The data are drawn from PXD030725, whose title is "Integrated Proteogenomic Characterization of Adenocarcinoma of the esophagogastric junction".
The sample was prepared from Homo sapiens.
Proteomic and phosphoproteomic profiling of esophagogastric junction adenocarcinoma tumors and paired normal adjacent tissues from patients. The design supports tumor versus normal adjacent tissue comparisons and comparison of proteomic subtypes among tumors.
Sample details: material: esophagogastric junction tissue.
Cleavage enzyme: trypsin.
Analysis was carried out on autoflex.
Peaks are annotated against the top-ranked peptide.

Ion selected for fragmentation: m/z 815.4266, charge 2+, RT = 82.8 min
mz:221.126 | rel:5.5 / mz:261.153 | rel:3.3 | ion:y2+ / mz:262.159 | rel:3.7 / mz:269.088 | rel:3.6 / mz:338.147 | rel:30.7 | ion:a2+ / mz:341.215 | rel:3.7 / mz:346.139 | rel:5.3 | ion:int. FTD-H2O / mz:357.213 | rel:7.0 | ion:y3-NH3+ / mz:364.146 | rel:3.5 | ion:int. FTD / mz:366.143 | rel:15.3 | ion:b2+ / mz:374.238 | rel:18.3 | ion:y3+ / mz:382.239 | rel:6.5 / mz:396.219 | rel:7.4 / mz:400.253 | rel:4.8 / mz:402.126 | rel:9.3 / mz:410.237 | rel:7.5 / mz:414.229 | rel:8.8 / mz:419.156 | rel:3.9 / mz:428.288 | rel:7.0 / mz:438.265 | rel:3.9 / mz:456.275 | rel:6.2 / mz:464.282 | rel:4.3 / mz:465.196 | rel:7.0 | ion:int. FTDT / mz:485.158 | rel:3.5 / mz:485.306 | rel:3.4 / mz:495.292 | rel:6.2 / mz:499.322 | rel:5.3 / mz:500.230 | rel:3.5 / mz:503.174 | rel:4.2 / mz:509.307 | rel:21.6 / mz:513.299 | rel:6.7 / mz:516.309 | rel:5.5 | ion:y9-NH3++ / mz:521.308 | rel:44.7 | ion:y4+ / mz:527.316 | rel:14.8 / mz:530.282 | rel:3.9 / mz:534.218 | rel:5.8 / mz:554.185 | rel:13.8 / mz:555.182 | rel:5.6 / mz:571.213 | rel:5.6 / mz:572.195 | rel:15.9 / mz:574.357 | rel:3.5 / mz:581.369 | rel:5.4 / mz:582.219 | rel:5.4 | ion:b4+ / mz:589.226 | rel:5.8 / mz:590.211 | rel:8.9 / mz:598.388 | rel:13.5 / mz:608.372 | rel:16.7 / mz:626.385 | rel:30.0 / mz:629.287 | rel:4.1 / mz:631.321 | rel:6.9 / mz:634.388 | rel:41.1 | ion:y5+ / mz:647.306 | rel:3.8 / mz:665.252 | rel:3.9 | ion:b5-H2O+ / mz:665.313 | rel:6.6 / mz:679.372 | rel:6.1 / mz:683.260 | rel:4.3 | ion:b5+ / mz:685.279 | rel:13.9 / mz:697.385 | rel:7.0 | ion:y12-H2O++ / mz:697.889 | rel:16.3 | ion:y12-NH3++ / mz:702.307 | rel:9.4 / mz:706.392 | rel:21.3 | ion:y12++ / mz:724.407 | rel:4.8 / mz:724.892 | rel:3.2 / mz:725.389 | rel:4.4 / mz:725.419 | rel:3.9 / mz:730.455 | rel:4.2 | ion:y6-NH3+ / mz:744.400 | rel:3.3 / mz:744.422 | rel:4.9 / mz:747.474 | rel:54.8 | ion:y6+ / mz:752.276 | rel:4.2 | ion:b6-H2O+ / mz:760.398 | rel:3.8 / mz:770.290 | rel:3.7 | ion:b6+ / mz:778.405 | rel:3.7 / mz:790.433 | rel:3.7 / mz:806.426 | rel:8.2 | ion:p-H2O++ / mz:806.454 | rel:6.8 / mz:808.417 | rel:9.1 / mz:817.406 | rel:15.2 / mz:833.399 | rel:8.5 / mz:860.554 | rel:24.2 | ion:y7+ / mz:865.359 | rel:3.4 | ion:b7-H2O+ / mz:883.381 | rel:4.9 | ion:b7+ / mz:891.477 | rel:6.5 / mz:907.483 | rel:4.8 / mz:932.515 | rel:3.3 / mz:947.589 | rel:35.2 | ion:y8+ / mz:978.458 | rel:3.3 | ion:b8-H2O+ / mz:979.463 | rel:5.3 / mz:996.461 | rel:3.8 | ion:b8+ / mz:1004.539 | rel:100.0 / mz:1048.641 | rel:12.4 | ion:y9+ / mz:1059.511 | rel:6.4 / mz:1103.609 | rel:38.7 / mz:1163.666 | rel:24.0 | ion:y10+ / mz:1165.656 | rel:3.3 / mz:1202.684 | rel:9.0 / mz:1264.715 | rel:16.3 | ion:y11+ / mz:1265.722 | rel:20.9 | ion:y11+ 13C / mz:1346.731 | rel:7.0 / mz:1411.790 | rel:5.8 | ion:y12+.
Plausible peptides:
  W[+31.9898]FTDTSIILFLNK - 90%
Modified residues: dioxidation on W1
Formula: C78H116N16O22
Theoretical neutral mass: 1628.8450 Da
Mass error: -3.9 ppm
Share of listed intensity explained: 44%